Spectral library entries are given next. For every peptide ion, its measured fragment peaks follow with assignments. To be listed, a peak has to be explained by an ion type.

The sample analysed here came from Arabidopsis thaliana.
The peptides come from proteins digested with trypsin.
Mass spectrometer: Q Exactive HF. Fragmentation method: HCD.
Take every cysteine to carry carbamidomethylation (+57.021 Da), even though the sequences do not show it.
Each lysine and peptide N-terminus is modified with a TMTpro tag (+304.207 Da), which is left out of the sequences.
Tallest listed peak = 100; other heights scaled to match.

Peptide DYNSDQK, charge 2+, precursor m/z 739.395
305.214 40 intact tag
420.241 84 b1
451.320 62 y1
555.310 12 a2
561.368 12 y2-H2O
562.353 33 y2-NH3
579.379 83 y2
583.304 22 b2
694.406 20 y3
697.343 30 b3
730.884 8 precursor-NH3++
756.389 9 a4
781.442 26 y4
784.382 17 b4
878.459 9 y5-NH3
899.407 100 b5
1027.464 35 b6
Certainty: very strong, 99%